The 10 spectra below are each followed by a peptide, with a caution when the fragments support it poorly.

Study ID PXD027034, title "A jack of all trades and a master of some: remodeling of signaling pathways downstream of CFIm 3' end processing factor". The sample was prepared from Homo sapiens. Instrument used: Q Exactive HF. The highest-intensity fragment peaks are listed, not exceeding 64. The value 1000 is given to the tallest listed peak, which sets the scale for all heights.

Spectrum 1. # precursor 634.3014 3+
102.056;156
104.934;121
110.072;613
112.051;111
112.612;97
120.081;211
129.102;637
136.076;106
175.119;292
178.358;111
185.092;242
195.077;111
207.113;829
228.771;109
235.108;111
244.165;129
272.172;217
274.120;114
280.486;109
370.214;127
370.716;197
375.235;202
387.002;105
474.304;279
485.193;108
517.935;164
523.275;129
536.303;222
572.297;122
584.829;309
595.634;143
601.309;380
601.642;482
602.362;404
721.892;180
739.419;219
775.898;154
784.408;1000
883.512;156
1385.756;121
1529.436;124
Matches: unidentified
Neutral mass: 1899.882 Da

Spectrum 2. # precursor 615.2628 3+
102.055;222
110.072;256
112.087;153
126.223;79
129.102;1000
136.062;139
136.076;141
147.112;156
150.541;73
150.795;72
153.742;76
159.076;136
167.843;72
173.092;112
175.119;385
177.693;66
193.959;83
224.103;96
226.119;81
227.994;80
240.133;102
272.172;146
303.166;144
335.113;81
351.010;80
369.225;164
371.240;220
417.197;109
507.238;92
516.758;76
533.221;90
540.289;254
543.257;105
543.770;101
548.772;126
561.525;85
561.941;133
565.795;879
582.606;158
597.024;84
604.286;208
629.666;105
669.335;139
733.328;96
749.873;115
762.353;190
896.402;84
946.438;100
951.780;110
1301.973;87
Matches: not identified
Neutral mass: 1842.767 Da

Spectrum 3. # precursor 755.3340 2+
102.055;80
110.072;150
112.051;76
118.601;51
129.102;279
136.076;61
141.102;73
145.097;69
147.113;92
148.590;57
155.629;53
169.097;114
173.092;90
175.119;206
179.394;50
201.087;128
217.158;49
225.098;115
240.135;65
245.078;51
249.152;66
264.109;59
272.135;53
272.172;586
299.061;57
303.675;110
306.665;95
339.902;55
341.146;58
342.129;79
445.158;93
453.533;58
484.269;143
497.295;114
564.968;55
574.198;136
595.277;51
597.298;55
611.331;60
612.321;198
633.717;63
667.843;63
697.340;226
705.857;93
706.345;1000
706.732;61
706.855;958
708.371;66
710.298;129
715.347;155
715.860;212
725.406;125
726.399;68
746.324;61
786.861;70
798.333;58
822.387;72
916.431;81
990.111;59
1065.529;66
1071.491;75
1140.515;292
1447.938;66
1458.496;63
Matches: none found
Neutral mass: 1508.653 Da

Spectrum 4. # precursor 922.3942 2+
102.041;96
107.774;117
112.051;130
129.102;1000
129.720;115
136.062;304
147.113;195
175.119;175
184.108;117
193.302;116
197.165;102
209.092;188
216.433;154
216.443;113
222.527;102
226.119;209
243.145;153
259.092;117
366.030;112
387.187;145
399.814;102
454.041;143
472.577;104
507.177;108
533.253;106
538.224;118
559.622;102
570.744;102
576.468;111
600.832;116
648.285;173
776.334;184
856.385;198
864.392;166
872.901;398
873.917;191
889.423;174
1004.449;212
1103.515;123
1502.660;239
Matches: unassigned
Neutral mass: 1842.774 Da

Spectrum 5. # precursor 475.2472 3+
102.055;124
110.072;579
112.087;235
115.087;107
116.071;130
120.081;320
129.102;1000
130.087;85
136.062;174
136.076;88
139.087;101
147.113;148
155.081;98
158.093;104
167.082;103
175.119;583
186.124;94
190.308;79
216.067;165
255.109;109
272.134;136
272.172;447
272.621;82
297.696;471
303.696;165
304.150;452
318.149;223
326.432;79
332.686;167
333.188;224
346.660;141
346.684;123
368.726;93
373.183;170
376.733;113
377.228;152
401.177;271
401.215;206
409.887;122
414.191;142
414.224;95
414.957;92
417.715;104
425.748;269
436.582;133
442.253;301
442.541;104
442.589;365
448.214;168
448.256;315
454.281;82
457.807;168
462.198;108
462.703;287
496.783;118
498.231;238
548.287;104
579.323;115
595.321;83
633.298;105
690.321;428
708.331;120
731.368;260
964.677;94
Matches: no reliable match
Neutral mass: 1422.720 Da

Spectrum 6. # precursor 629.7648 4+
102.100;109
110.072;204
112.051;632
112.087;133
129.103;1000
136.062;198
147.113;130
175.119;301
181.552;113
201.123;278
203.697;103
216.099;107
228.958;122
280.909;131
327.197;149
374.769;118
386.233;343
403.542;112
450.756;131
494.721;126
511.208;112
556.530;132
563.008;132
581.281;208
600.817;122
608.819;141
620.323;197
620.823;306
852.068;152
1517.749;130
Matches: unknown
Neutral mass: 2515.030 Da

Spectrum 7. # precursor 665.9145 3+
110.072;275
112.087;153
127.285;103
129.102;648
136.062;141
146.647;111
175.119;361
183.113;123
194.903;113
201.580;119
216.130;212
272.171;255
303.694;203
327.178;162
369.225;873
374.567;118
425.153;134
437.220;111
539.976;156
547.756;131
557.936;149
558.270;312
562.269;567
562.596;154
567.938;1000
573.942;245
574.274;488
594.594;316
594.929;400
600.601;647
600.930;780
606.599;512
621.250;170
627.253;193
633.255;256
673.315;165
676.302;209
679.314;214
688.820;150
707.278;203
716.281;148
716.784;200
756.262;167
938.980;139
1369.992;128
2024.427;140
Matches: no reliable match
Neutral mass: 1994.722 Da

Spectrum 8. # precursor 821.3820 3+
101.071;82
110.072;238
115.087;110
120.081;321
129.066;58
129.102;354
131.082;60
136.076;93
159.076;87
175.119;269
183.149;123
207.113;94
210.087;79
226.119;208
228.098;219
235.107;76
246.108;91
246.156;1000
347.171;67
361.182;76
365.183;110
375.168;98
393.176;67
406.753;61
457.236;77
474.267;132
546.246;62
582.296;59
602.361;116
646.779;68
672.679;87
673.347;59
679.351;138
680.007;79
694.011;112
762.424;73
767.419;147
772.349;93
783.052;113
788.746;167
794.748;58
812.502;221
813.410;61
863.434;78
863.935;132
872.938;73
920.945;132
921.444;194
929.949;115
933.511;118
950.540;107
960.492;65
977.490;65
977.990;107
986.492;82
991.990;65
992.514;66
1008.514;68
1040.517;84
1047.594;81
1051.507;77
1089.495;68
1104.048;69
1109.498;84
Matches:
- ASSFLDTSKDC[Carbamidomethyl]SPSS[Phospho]PLKLDAR (confidence 75%)
- ASSFLDTSKDC[Carbamidomethyl]SPS[Phospho]SPLKLDAR (confidence 10%)
- ASSFLDTSKDC[Carbamidomethyl]S[Phospho]PSSPLKLDAR (confidence 10%)
Localization is not certain.
Protein's organism: Homo sapiens
Neutral mass: 2461.124 Da
What each peak is for the first candidate:
120.081 → imm(F)
131.082 → a2
159.076 → b2
175.119 → y1
207.113 → internal SF-CO
228.098 → b3-H2O
235.107 → internal SF
246.108 → b3
246.156 → y2
361.182 → y3
365.183 → a4
375.168 → b4-H2O
393.176 → b4
406.753 → y7^2
457.236 → y4-NH3
474.267 → y4
582.296 → y10^2
602.361 → y5
812.502 → y7
929.949 → y17-H3PO4^2
986.492 → y18-H3PO4^2

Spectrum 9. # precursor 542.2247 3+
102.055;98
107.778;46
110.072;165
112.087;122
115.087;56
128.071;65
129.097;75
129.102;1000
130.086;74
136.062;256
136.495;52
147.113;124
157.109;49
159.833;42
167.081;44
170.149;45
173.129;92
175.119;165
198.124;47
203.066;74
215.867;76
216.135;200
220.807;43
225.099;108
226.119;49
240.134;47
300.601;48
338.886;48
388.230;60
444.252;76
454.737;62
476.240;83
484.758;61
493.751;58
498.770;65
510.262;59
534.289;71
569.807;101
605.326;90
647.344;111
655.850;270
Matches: no confident match
Neutral mass: 1623.652 Da

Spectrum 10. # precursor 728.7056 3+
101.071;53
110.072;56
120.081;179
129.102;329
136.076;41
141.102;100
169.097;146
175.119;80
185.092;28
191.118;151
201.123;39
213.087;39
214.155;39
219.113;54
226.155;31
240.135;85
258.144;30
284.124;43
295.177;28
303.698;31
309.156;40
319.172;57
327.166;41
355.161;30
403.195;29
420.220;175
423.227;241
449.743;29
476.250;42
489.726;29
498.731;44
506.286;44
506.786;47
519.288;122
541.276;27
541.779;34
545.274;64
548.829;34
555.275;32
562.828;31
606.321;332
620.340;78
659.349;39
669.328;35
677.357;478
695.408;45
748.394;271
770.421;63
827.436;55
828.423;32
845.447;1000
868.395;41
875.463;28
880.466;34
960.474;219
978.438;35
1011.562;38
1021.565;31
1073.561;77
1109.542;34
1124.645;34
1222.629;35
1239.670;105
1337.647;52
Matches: unknown
Neutral mass: 2183.095 Da